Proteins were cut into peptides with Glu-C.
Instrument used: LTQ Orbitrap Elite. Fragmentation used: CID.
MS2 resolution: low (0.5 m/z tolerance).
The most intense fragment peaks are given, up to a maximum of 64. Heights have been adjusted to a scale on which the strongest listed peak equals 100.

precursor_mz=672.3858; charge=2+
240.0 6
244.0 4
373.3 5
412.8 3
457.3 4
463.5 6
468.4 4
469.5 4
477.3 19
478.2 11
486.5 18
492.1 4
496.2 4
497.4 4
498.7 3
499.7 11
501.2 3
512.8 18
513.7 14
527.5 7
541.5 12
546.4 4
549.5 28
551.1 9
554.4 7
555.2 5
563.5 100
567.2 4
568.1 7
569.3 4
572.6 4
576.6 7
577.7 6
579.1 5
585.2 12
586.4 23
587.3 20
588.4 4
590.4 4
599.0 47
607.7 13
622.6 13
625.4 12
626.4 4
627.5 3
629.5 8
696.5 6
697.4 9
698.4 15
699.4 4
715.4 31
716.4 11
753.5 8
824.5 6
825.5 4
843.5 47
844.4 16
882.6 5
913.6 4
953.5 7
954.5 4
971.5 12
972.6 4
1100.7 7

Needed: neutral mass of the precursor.
Applying (m/z − 1.00728) × 2 yields 1342.757 Da.

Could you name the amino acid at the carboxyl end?
Glutamate (E).

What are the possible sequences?
TAAEKKQRLVAE
Confidence: confident, 99%

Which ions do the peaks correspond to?
b3 at 244.0; b4 at 373.3; y8-H2O 2+ at 477.3; y8 2+ at 486.5; b5 at 501.2; y9 2+ at 551.1; b10 2+ at 563.5; y10 2+ at 586.4; b11 2+ at 599.0; b6 at 629.5; y6-H2O at 697.4; y6-NH3 at 698.4; y6-NH3 isotope at 699.4; y6 at 715.4; y6 isotope at 716.4; y7 at 843.5; y7 isotope at 844.4; b8 at 913.6; y8-H2O at 953.5; y8 at 971.5; y8 isotope at 972.6; y9 at 1100.7

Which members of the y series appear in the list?
y6, y7, y8, y9 and y10.

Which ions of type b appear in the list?
b3, b4, b5, b6, b8, b10 and b11.

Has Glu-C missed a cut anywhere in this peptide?
Yes, 1: after E4.